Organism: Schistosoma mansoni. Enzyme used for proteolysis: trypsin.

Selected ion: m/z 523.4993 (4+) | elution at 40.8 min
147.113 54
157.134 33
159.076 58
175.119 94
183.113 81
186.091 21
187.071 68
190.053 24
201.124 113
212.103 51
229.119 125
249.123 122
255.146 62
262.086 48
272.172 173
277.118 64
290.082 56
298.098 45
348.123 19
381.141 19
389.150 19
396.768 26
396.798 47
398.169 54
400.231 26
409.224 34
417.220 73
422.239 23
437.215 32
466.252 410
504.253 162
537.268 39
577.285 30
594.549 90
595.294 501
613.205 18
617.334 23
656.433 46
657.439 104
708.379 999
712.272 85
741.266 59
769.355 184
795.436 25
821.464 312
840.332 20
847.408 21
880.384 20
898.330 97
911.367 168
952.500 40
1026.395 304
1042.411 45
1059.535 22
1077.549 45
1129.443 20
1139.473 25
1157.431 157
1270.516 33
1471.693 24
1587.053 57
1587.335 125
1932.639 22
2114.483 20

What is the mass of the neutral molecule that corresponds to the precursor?
2089.968 Da. Working: subtract the proton mass 1.00728 from the m/z, then multiply by 4.

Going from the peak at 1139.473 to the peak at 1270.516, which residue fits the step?
Between the peaks lies a gap of 131.043, matching methionine (M), for which the residue mass is 131.040.

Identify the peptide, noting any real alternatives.
IDAVC[Carbamidomethyl]HEGEQMILEGHPR (secure, 99%)

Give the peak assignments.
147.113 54 none
157.134 33 none
159.076 58 internal DA-CO
175.119 94 y1+
183.113 81 none
186.091 21 none
187.071 68 internal DA
190.053 24 none
201.124 113 a2+
212.103 51 none
229.119 125 b2+
249.123 122 none
255.146 62 y2-NH3+
262.086 48 none
272.172 173 y2+
277.118 64 none
290.082 56 none
298.098 45 internal C[Carbamidomethyl]H
348.123 19 none
381.141 19 none
389.150 19 internal EQM
396.768 26 none
396.798 47 none
398.169 54 none
400.231 26 none
409.224 34 none
417.220 73 none
422.239 23 none
437.215 32 internal LEGH
466.252 410 y4+
504.253 162 none
537.268 39 none
577.285 30 y5-H2O+
594.549 90 none
595.294 501 y5+
613.205 18 none
617.334 23 none
656.433 46 none
657.439 104 none
708.379 999 y6+
712.272 85 none
741.266 59 none
769.355 184 none
795.436 25 none
821.464 312 y7+
840.332 20 none
847.408 21 none
880.384 20 none
898.330 97 none
911.367 168 none
952.500 40 y8+
1026.395 304 none
1042.411 45 none
1059.535 22 none
1077.549 45 none
1129.443 20 none
1139.473 25 b10+
1157.431 157 none
1270.516 33 b11+
1471.693 24 none
1587.053 57 none
1587.335 125 none
1932.639 22 none
2114.483 20 none

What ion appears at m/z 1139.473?
For m/z 1139.473, the assignment is b10+: the first 10 residues (IDAVCHEGEQ), charge 1+.

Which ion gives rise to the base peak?
The ion at m/z 708.379 is y6+, corresponding to the last 6 residues (LEGHPR), charge 1+.

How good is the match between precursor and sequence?
The calculated m/z is 523.4991, so the error is +0.4 ppm.